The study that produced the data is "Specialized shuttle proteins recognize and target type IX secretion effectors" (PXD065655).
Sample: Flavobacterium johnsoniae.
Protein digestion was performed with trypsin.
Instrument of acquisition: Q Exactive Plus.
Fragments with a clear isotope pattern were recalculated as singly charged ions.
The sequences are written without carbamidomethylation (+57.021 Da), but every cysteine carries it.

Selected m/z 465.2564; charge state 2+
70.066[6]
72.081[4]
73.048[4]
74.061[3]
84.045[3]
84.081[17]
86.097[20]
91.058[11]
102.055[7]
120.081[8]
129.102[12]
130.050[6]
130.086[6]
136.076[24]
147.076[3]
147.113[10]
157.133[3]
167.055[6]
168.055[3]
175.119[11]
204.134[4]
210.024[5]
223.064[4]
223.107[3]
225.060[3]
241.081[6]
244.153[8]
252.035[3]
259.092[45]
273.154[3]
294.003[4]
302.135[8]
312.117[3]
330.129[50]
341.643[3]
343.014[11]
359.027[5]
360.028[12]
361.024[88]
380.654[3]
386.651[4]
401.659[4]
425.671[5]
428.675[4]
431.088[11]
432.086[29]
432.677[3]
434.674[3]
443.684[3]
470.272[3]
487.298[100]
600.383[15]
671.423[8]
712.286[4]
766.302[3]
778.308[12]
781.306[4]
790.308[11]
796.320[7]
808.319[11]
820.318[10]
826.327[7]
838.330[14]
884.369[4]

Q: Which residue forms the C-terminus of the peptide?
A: R, arginine.

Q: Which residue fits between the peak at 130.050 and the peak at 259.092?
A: That is a gap of 129.042, so it matches glutamate (E) (residue mass 129.043).

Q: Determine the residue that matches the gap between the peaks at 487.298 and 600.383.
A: Between the peaks lies a gap of 113.085, matching leucine or isoleucine (L/I), for which the residue mass is 113.084.

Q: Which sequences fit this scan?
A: [Formyl]-TEAIPSKR (prob. 90%)

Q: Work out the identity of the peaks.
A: 487.298 [y4] | 330.129 [b3] | 259.092 [b2] | 86.097 [imm L/I] | 84.081 [imm K-17] | 600.383 [y5] | 175.119 [y1] | 244.153 [y4(2+)] | 671.423 [y6] | 302.135 [a3] | 102.055 [a1] | 241.081 [b2-18] | 70.066 [imm P] | 130.050 [b1] | 470.272 [y4-17] | 84.045 [imm E-18] | 74.061 [imm T] | 312.117 [b3-18]

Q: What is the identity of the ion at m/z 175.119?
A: That's y1 at m/z 175.119, in other words the last residue (R), charge 1+.

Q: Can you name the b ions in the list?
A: b1, b2 and b3.

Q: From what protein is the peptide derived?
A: Uncharacterized protein (BKM63_13890, A0A1J7CJ64), residues 223 to 230.